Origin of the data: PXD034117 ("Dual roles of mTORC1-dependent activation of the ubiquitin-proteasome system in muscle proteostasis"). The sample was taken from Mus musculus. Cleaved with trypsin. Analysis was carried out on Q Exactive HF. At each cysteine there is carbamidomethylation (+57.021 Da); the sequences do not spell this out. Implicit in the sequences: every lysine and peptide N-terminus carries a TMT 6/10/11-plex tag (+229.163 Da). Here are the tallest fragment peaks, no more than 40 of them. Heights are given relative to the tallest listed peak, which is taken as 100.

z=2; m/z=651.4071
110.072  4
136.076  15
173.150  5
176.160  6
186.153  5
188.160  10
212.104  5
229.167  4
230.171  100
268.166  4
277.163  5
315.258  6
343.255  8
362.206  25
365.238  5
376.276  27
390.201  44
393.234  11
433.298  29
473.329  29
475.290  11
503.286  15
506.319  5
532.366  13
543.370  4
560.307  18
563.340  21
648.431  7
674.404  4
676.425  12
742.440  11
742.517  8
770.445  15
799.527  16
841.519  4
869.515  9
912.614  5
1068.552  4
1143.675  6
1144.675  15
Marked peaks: 376.276 is y1 +K | 433.298 is y2 +G | 532.366 is y3 +V | 799.527 is y6 +GPL | 912.614 is y7 +L | 390.201 is b1 +C | 503.286 is b2 +L | 560.307 is b3 +G | 770.445 is b5 +PL | 869.515 is b6 +V | 362.206 is a1 | 475.290 is a2 | 841.519 is a6 | 268.166 is int(LGP) | 230.171 is whole tag
Candidate: CLGPLVGK (confidence 0.99)
Molecular formula: C53[13C]8H106N12[15N]2O14S | Calculated mass: 1300.7943 Da | Mass error: +4.1 ppm | Intensity explained: 61% | Protein: Cullin-associated NEDD8-dissociated protein 2 (Cand2, Q6ZQ73) | Protein positions: 71-78 | Species: Mus musculus | Order not shown by the fragments: P4-L5
Probable second peptide in the scan: YLGLYNDPNSNPK (3+, m/z 651.69): 473.329 is y2 | 506.319 is b2 | 563.340 is b3 | 674.404 is y4 | 676.425 is b4 | 1068.552 is b7